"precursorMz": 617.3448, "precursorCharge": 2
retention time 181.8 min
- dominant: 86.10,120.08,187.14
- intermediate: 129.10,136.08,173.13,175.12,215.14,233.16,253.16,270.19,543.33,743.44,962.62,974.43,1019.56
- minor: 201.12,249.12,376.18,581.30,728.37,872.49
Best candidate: TLFESLGLPTR [very high, 99%]
Error: -1.2 ppm
Share of listed intensity explained: 63%
Measured neutral mass: 1232.675 Da
Order not shown by the fragments: T1-L2, S5-L6, G7-T10
Assigned peaks: 86.10 -> imm. L/I, 120.08 -> imm. F, 173.13 -> internal SL-CO, 175.12 -> y1, 187.14 -> a2, 201.12 -> internal SL, 215.14 -> b2, 543.33 -> y5, 743.44 -> y7, 872.49 -> y8, 1019.56 -> y9

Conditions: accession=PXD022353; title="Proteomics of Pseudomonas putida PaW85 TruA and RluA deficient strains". The sample was prepared from Pseudomonas putida KT2440. Sample conditions: strain: PaW85 (KT2440 isogenic); material: whole cells; genotype: truA deletion; medium: M9 glucose + casamino acids; time: mid-log phase. The peptides come from proteins digested with trypsin. Instrument: LTQ Orbitrap XL.